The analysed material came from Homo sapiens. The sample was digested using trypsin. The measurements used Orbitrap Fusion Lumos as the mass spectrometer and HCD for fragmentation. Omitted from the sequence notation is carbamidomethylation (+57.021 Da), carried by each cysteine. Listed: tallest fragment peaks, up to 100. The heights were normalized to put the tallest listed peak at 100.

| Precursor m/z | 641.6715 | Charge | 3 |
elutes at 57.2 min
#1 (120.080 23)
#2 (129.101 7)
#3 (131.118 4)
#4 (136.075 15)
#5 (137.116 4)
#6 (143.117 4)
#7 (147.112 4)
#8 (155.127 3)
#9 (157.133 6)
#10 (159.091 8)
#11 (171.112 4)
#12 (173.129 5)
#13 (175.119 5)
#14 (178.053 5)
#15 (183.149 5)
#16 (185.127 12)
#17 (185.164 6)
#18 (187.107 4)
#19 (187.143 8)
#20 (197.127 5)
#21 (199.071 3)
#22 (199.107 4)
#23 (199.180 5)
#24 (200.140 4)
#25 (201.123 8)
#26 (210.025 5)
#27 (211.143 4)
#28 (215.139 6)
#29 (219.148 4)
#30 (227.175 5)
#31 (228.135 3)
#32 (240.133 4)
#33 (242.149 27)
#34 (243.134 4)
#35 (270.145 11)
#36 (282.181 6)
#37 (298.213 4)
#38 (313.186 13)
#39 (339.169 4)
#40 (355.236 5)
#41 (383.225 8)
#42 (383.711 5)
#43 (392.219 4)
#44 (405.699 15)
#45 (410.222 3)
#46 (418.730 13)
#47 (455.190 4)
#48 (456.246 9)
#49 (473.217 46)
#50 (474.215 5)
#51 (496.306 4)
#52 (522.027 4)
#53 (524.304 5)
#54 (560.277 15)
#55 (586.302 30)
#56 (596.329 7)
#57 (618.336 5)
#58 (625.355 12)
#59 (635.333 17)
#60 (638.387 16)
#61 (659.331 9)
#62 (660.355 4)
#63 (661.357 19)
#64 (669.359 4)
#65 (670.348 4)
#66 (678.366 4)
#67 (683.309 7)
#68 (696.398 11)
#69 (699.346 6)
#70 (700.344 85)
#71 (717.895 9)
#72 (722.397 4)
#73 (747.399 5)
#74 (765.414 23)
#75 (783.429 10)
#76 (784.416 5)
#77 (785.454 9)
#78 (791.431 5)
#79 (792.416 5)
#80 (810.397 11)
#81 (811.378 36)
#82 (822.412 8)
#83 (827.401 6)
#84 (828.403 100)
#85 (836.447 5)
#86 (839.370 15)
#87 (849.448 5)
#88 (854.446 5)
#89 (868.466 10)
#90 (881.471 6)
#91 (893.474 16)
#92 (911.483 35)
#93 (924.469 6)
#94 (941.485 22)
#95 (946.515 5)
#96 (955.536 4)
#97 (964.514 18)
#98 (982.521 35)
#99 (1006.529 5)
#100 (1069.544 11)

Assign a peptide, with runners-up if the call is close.
TPAILEASAGAIQNLCAGR[Label:13C(6)15N(4)] (0.99)

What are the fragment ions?
y7 828.403
y6 700.344
y4 473.217
y7-NH3 811.378
b11 982.521
b10 911.483
y5 586.302
y2 242.149
b8-H2O 765.414
y8 941.485
b11-H2O 964.514
b10-H2O 893.474
y3 313.186
y1 185.127
b6 625.355
y10 1069.544
b3 270.145
b7 696.398
b8 783.429
b4 383.225
y6-NH3 683.309
int LE-CO 215.139
int PAI 282.181
y8-NH3 924.469
int IL 227.175
b9-H2O 836.447
a4 355.236
int IL-CO 199.180
int PAILE 524.304
b2 199.107
a2 171.112
int AIL 298.213
int NL-CO 200.140
int LE 243.134
int NL 228.135

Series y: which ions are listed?
y1, y2, y3, y4, y5, y6, y7, y8 and y10.